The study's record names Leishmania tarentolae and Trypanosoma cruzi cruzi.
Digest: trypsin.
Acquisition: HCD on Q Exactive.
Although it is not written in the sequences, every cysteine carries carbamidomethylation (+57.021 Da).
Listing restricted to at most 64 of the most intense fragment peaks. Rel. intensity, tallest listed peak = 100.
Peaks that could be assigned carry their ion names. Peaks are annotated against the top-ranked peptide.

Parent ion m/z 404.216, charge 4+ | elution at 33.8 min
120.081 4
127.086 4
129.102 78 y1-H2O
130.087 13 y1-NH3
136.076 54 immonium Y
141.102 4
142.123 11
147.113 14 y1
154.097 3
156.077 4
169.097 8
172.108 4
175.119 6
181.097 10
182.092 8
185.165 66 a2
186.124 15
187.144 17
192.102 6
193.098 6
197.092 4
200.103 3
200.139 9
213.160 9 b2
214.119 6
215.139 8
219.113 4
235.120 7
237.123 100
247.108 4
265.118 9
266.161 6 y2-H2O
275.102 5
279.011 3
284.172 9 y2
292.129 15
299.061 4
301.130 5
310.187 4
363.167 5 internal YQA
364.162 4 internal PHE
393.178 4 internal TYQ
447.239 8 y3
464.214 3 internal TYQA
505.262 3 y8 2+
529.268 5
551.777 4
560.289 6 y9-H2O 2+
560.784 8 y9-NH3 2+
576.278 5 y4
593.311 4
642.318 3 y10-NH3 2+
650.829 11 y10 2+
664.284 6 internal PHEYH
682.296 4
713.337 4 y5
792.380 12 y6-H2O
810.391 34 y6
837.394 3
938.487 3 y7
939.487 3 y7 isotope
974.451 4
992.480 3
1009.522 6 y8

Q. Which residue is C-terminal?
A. Lysine (K).

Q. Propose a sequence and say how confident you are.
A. VITYQAKPHEYHK - 99%

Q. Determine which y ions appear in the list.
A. y1, y2, y3, y4, y5, y6, y7, y8 and y10.

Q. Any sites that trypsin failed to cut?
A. The peptide contains none.

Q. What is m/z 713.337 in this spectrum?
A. Identity of m/z 713.337: y5 - the last 5 residues (HEYHK), charge 1+.

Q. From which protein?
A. tRNA pseudouridine synthase A-like protein (LtaPh_1909300, A0A640KFM5, Leishmania tarentolae), residues 551 to 563.